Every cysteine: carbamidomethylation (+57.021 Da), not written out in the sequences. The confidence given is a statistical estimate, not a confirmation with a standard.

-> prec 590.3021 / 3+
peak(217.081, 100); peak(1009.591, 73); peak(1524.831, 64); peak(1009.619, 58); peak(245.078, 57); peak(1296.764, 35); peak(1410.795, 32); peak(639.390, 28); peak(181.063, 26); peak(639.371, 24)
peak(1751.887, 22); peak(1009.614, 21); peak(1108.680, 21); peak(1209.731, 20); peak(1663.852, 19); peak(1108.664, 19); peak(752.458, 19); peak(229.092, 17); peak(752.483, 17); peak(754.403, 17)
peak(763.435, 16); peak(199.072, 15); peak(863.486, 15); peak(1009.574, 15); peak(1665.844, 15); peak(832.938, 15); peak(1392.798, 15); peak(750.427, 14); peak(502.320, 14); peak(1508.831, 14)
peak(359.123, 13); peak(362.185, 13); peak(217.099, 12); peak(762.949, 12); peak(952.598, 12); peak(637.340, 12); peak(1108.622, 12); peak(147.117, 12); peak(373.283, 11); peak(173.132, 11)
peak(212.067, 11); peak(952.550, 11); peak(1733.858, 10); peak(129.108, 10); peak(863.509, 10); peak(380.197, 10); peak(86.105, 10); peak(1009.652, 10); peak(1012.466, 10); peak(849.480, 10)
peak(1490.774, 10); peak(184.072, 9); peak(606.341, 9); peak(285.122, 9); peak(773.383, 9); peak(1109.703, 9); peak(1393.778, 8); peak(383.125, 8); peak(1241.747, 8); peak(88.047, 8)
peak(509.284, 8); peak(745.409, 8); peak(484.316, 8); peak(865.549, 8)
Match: DENNSTVGSLLHELLK
ID confidence: 0.99
Mods: none | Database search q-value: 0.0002 | Precursor neutral mass: 1767.884 Da | Stretches of unproven order: D1-E2, L14-K16
Peak labels:
peak(217.081, 100) (a2); peak(1009.591, 73) (unknown); peak(1524.831, 64) (y14); peak(1009.619, 58) (unknown); peak(245.078, 57) (b2); peak(1296.764, 35) (y12); peak(1410.795, 32) (y13); peak(639.390, 28) (y5); peak(181.063, 26) (unknown); peak(639.371, 24) (unknown)
peak(1751.887, 22) (unknown); peak(1009.614, 21) (y9); peak(1108.680, 21) (y10); peak(1209.731, 20) (y11); peak(1663.852, 19) (unknown); peak(1108.664, 19) (unknown); peak(752.458, 19) (y6); peak(229.092, 17) (unknown); peak(752.483, 17) (unknown); peak(754.403, 17) (y14-NH3 2+)
peak(763.435, 16) (unknown); peak(199.072, 15) (unknown); peak(863.486, 15) (unknown); peak(1009.574, 15) (unknown); peak(1665.844, 15) (unknown); peak(832.938, 15) (unknown); peak(1392.798, 15) (y13-H2O); peak(750.427, 14) (unknown); peak(502.320, 14) (y4); peak(1508.831, 14) (unknown)
peak(359.123, 13) (b3); peak(362.185, 13) (int. LHE-H2O); peak(217.099, 12) (unknown); peak(762.949, 12) (unknown); peak(952.598, 12) (y8); peak(637.340, 12) (unknown); peak(1108.622, 12) (unknown); peak(147.117, 12) (unknown); peak(373.283, 11) (y3); peak(173.132, 11) (unknown)
peak(212.067, 11) (unknown); peak(952.550, 11) (unknown); peak(1733.858, 10) (unknown); peak(129.108, 10) (unknown); peak(863.509, 10) (unknown); peak(380.197, 10) (int. LHE); peak(86.105, 10) (unknown); peak(1009.652, 10) (unknown); peak(1012.466, 10) (unknown); peak(849.480, 10) (unknown)
peak(1490.774, 10) (unknown); peak(184.072, 9) (unknown); peak(606.341, 9) (unknown); peak(285.122, 9) (unknown); peak(773.383, 9) (unknown); peak(1109.703, 9) (unknown); peak(1393.778, 8) (y13-NH3); peak(383.125, 8) (unknown); peak(1241.747, 8) (unknown); peak(88.047, 8) (unknown)
peak(509.284, 8) (unknown); peak(745.409, 8) (unknown); peak(484.316, 8) (y4-H2O); peak(865.549, 8) (y7)

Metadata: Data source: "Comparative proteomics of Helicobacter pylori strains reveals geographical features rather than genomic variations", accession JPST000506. Recorded for this sample: organism: Helicobacter pylori. Enzymatic digestion was performed using trypsin.